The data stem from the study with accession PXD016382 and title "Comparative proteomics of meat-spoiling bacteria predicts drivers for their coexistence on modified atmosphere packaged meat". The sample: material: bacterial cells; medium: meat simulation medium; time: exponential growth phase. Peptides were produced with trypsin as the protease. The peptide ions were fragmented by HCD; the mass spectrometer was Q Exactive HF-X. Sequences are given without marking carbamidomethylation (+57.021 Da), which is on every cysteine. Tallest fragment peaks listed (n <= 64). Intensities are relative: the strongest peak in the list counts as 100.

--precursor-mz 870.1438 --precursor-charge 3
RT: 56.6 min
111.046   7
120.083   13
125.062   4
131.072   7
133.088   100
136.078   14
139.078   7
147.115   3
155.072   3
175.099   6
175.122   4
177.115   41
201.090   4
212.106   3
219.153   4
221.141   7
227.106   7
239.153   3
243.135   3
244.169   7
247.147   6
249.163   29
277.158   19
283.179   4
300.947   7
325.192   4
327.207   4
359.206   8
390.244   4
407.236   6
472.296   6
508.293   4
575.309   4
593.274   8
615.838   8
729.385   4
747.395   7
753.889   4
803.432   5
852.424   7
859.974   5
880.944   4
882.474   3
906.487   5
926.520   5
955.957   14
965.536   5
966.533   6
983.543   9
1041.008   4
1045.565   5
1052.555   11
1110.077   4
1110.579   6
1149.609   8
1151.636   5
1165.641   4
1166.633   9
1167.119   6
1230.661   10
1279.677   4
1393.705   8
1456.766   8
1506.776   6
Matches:
1) YIIEGTNVLVLDEPTNHLDLPSR (90%)
Modifications: none
Calculated mass: 2607.3544 Da
Error: +21.1 ppm
Share of listed intensity explained: 31%
Cleavages seen: 13 of 22
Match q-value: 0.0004
Stretches of unproven order: Y1-I2, G5-T6, N7-V8, D12-E13, T15-D19, P21-S22
Matched peaks:
136.078: imm. Y
175.122: y_1
249.163: a_2
277.158: b_2
327.207: int NVL
359.206: y_3
390.244: b_3
472.296: y_4
575.309: y_10²⁺
753.889: y_13²⁺
803.432: y_14²⁺
859.974: y_15²⁺
966.533: y_17²⁺
1045.565: y_19²⁺
1052.555: y_9
1110.077: y_20²⁺
1110.579: y_20²⁺+i
1149.609: y_10
1166.633: y_21²⁺
1393.705: y_12
1506.776: y_13